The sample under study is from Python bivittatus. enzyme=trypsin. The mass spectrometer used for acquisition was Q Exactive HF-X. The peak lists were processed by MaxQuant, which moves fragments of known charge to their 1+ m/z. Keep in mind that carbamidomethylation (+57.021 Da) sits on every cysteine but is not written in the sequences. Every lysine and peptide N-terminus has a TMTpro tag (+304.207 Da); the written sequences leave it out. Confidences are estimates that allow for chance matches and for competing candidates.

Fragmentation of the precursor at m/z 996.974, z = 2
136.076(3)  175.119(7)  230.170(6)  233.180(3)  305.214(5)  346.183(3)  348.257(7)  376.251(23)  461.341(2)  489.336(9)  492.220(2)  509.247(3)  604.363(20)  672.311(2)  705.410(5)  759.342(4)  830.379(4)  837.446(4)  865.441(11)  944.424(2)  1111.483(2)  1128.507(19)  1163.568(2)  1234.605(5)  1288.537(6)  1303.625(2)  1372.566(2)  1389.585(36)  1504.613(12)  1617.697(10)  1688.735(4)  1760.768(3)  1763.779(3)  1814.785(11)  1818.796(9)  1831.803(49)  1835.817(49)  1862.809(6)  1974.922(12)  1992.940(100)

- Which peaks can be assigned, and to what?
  {"y1": 175.119, "y3": 346.183, "y4": 509.247, "y5": 672.311, "y6": 759.342, "y7": 830.379, "y8": 944.424, "y10": 1128.507, "y11": 1288.537, "y12": 1389.585, "y13": 1504.613, "y14": 1617.697, "b1": 376.251, "b2": 489.336, "b3": 604.363, "b4": 705.410, "b5": 865.441, "b8": 1163.568, "b9": 1234.605, "y4-NH3": 492.220, "y10-NH3": 1111.483, "y12-NH3": 1372.566, "b10-H2O": 1303.625, "a1": 348.257, "a2": 461.341, "a5": 837.446, "precursor": 1992.940, "imm Y": 136.076, "intact tag": 305.214}

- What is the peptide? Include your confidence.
  AIDTCPSNASYYGNR (confidence 99%)

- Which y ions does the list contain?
  y1, y3, y4, y5, y6, y7, y8, y10, y11, y12, y13 and y14.

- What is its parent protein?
  DnaJ homolog subfamily C member 7 (DNAJC7, A0A9F2QC32), residues 67 to 81.

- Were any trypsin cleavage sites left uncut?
  No missed sites.

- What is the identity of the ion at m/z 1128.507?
  The signal at m/z 1128.507 is annotated y10: the last 10 residues (PSNASYYGNR), charge 1+.